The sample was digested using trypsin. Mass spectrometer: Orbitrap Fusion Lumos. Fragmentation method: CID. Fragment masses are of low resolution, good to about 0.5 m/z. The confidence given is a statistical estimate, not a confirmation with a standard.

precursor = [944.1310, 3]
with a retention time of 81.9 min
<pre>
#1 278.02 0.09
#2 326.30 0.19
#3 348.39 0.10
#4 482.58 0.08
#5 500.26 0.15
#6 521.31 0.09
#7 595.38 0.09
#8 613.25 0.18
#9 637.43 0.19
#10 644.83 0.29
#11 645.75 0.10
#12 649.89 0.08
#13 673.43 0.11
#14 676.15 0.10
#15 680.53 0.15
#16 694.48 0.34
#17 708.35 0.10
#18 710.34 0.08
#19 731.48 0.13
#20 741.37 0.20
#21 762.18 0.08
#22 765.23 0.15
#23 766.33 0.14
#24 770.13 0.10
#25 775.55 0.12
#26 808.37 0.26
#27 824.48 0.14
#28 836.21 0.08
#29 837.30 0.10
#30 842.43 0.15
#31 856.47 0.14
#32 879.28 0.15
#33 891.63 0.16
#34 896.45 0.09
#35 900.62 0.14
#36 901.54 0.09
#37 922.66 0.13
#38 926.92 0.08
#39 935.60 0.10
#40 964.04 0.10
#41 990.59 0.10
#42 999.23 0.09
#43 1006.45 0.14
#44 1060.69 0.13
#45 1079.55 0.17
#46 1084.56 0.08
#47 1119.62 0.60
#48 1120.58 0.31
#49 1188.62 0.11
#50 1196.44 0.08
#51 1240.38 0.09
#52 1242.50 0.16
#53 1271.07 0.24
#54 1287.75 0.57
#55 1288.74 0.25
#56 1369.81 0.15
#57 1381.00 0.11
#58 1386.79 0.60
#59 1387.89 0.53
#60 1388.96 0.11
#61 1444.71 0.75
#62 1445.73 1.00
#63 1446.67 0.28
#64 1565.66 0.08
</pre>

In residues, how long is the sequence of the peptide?
27 residues long.

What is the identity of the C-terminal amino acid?
G (glycine).

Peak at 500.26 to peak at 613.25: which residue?
The gap amounts to 112.99; the matching residue is leucine or isoleucine (L/I) at residue mass 113.08.

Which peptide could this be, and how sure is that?
GAEEILQTFAQVVPDLPWAQGTMGSQG
Certainty: 0.99

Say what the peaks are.
b5 at 500.26, b6-H2O at 595.38, b6 at 613.25, y7 at 637.43, b7 at 741.37, y8 at 765.23, b8-H2O at 824.48, y9 at 836.21, b8 at 842.43, b16^2 at 856.47, b10 at 1060.69, y11 at 1119.62, y11 isotope at 1120.58, b11 at 1188.62, b23^2 at 1242.50, b12 at 1287.75, b12 isotope at 1288.74, b13 at 1386.79, b13 isotope at 1387.89, y14 at 1444.71

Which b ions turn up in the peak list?
b5, b6, b7, b8, b10, b11, b12, b13, b16 and b23.

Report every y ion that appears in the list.
y7, y8, y9, y11 and y14.

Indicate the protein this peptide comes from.
Protein kinase (H641_07682, U1F8D3), residues 315 to 341.